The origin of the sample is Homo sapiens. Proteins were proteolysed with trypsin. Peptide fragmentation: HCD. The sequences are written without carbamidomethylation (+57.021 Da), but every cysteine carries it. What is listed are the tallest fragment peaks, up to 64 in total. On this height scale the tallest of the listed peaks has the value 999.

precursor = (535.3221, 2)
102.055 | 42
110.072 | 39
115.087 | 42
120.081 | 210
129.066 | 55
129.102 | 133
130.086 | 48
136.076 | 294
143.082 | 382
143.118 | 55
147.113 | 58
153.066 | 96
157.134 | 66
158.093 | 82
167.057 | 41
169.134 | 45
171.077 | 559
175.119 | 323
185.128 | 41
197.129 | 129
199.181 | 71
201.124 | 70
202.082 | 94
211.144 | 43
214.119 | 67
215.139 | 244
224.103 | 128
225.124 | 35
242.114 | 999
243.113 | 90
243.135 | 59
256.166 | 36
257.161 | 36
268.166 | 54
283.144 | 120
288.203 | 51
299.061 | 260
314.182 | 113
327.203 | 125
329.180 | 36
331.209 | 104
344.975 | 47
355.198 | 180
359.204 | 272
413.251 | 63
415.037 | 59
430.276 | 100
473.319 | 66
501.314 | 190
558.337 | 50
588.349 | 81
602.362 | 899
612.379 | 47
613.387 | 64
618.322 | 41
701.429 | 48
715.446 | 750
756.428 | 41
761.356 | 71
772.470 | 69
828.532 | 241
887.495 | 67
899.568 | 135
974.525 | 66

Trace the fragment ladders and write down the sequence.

The precursor at m/z 535.3221, charge 2+, has a neutral mass of 1068.630 Da.

We read the y series from the C-terminus, starting from water plus a proton (19.018):
y1 175.119: +156.101 = R
y ion 331.209: +156.090 = possibly R, or G + V
y ion 430.276: +99.067 = V
y ion 501.314: +71.038 = A
y ion 602.362: +101.048 = T
y ion 715.446: +113.084 = L/I
y ion 828.532: +113.086 = L/I
y ion 899.568: +71.036 = A
Remainder from the last y ion to MH+: 170.07 = a gap of unknown composition

In the b series, reading runs from the N-terminus and begins at a proton (1.007):
b ion 171.077: +170.070 = a gap of unknown composition
b ion 242.114: +71.037 = A
b ion 355.198: +113.084 = L/I

Result: (170.070 Da)ALLTAV(156.090 Da)R, incomplete where a mass is shown. Read L as L or I.

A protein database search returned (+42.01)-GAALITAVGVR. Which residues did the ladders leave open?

170.070: (+42.01)-GA, 170.069 by calculation
156.090: GV, 156.090 by calculation
Its calculated mass is 1068.629 Da, and the precursor gives 1068.630.

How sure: 99%
Peak annotations: y1 = 175.119, y3 = 331.209, y4 = 430.276, y5 = 501.314, y6 = 602.362, y7 = 715.446, y8 = 828.532, y9 = 899.568, b2 = 171.077, b3 = 242.114, b4 = 355.198, y1-NH3 = 158.093, y2-NH3 = 257.161, y3-NH3 = 314.182, y4-NH3 = 413.251, b2-H2O = 153.066, b3-H2O = 224.103, a2 = 143.082, a3 = 214.119, a4 = 327.203, int AL-CO = 157.134, int AL = 185.128, int IT-H2O = 197.129, int IT = 215.139, int AAL = 256.166, int TAVG = 329.180